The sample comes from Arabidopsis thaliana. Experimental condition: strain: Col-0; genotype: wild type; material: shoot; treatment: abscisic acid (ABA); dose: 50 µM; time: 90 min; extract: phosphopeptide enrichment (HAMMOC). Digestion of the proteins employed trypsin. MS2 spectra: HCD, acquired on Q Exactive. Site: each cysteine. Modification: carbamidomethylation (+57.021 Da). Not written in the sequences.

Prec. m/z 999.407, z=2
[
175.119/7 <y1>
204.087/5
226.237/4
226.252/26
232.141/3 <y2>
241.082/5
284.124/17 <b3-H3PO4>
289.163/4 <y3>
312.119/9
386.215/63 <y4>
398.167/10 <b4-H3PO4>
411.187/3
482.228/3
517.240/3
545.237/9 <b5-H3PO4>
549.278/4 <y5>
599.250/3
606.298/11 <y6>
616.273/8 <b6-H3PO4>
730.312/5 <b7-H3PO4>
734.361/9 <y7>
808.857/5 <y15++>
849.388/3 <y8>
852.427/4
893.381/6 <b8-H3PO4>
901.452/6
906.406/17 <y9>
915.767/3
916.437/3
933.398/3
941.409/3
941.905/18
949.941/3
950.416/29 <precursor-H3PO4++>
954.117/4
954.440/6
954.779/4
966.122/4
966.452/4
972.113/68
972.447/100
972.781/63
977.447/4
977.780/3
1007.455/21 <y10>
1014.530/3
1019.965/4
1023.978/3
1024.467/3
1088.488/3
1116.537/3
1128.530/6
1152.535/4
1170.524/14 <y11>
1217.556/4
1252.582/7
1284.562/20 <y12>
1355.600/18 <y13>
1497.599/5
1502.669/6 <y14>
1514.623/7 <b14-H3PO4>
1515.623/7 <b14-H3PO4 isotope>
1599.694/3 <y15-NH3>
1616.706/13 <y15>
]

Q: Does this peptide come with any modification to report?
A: Yes, it has phosphorylation on T1.

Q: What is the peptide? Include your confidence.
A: T[+79.9663]AENFANYTGDQGYPGGR [confident, 99%]

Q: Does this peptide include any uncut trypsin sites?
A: No, none.

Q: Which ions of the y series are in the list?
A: y1, y2, y3, y4, y5, y6, y7, y8, y9, y10, y11, y12, y13, y14 and y15.

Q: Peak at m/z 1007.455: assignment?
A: For m/z 1007.455, the assignment is y10: the last 10 residues (TGDQGYPGGR), charge 1+.